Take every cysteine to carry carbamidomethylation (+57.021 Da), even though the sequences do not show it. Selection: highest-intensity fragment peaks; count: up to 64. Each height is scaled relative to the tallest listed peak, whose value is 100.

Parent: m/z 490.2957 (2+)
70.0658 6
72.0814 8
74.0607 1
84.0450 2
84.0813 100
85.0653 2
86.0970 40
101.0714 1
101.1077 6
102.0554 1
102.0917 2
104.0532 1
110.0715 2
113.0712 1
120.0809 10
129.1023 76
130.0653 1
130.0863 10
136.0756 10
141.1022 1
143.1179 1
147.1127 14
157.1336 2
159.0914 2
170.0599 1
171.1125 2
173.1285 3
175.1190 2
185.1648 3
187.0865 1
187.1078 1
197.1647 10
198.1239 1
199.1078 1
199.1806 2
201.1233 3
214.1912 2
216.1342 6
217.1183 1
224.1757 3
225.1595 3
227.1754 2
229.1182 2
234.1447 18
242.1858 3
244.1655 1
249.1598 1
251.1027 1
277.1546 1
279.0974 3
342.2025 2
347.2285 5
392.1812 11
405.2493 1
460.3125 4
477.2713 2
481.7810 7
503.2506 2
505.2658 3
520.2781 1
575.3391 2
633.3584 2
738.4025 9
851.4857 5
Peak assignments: 84.0813: imm(K-NH3) | 86.0970: imm(L/I) | 101.1077: a1 | 129.1023: y1-H2O | 130.0863: y1-NH3 | 136.0756: imm(Y) | 147.1127: y1 | 214.1912: a2 | 216.1342: y2-H2O | 217.1183: y2-NH3 | 224.1757: b2-H2O | 225.1595: b2-NH3 | 234.1447: y2 | 242.1858: b2 | 342.2025: internal-DLL | 347.2285: y3 | 392.1812: internal-LYD | 405.2493: b3 | 460.3125: y4 | 481.7810: precursor-NH3^2 | 503.2506: b4-NH3 | 505.2658: internal-LYDL | 520.2781: b4 | 575.3391: y5 | 633.3584: b5 | 738.4025: y6 | 851.4857: y7
Best match: KLYDLLSK
Confidence: 99%
Not ruled out: none
Modifications: none; Monoisotopic mass: 978.5750 Da; Error: +1.9 ppm; Share of listed intensity explained: 79%; Bonds covered: 7 of 7; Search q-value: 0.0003; Order not shown by the fragments: none

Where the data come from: Proteolytic enzyme: trypsin. Recorded with HCD fragmentation (instrument: Q Exactive).